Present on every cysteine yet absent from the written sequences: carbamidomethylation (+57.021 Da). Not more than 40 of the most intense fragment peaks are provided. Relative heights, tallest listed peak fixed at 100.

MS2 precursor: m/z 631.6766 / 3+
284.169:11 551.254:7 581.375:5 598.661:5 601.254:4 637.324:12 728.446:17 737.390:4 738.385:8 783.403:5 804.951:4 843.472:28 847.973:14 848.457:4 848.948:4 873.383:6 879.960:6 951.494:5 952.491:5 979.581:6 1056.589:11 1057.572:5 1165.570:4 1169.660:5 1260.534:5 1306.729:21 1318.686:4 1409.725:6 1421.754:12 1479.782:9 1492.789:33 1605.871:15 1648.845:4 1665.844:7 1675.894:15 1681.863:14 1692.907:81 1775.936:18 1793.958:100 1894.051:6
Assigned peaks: 284.169 y2+, 581.375 y5+, 728.446 y6+, 843.472 y7+, 1056.589 y9+, 1169.660 y10+, 1306.729 y11+, 1421.754 y12+, 1492.789 y13+, 1605.871 y14+, 1692.907 y15+, 1793.958 y16+, 951.494 b9+, 1165.570 b11+, 738.385 y13-NH3++, 1675.894 y15-NH3+, 1775.936 y16-H2O+, 952.491 b9+ M+1
Rank 1: VTSIADHLNVDFALIHK
P(correct): 0.99
Modified residues: none; Mass error: -4.0 ppm; Backbone bonds with an ion: 13 of 16; Protein match: ribose-phosphate diphosphokinase (Prps1l1, Q32M04); Position in protein: 178-194; Organism: Mus musculus; Measured neutral mass: 1892.008 Da

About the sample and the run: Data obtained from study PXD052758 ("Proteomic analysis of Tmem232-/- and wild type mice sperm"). Biological source: Mus musculus. Experimental condition: material: sperm from caudal epididymis; time: 8 weeks old; multiplexed genotypes: Tmem232 knockout and wild type. Protein cleavage by trypsin. Data were collected on timsTOF Pro. Fragment peaks have been charge-reduced to 1+ wherever their charge could be determined.